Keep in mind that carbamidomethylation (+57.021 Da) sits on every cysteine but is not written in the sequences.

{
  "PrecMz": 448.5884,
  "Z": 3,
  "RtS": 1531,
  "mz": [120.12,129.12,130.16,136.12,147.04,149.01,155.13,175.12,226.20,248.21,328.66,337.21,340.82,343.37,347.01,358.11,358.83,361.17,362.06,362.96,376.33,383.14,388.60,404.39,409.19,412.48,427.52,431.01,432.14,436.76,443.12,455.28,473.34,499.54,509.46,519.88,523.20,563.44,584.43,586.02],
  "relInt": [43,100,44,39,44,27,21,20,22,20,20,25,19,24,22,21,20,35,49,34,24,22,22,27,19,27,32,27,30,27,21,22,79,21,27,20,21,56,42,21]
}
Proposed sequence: AM[Oxidation]KPWIQPKTK
How sure: near certain
Formula: C62H102N16O15S; Monoisotopic mass: 1342.7431 Da; Mass error: +0.2 ppm; Explained intensity: 33%; Backbone bonds with an ion: 6 of 10; From protein: Alpha-S2-casein (CSN1S2, P02663); Residues: 204-214; Taxon: Bos taurus; Neutral mass: 1342.743 Da
What each peak is:
| m/z | ion |
|---|---|
| 129.12 | y1-H2O |
| 473.34 | y4 |
| 563.44 | y9++ |
| 147.04 | y1 |
| 376.33 | y3 |
| 347.01 | b3 |
| 455.28 | y4-H2O |
| 499.54 | y8++ |
| 358.11 | y6++ or y3-H2O |
| 248.21 | y2 |

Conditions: Species: Homo sapiens. Sample conditions: material: neuron-derived exosomes from blood plasma; extract: L1CAM immunocapture, S-trap tryptic digest. Digestion enzyme: trypsin. Instrument: Orbitrap Fusion (fragmentation by HCD). Fragment tolerance: 0.5 m/z.